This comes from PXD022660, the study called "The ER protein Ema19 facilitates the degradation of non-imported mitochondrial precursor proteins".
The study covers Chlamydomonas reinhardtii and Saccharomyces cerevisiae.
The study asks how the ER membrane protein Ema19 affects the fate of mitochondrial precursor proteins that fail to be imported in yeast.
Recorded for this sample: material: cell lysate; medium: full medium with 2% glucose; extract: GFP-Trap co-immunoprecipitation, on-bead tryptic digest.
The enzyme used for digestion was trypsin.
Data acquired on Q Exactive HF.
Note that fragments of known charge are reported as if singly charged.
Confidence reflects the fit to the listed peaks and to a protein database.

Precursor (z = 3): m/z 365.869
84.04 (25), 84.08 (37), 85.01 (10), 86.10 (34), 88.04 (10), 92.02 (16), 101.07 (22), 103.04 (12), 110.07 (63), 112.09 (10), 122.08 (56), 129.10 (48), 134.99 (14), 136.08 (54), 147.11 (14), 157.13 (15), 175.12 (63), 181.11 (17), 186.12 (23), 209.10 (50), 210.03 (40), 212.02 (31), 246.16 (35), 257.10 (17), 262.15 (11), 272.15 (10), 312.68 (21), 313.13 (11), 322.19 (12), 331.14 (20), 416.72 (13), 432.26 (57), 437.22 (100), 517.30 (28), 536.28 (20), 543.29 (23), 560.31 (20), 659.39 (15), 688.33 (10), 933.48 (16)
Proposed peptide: HALDVQKER
Conf.: almost certain, 99%
Mods: none; Formula: C46H78N16O15; Explained intensity: 53%; From protein: Mannan polymerase complexes subunit MNN9 (MNN9, P39107); Location: 201-209; Organism: Saccharomyces cerevisiae
Ion assignments:
| m/z | ion |
|---|---|
| 437.22 | b4+ |
| 110.07 | imm H |
| 175.12 | y1+ |
| 432.26 | y3+ |
| 209.10 | b2+ |
| 84.08 | imm K-NH3 |
| 86.10 | imm L/I |
| 84.04 | imm E-H2O |
| 543.29 | y4-NH3+ |
| 101.07 | imm Q |
| 536.28 | b5+ |
| 560.31 | y4+ |
| 181.11 | a2+ |
| 659.39 | y5+ |
| 322.19 | b3+ |
| 88.04 | imm D |
| 272.15 | y4-NH3++ |
| 112.09 | imm R-NH3 |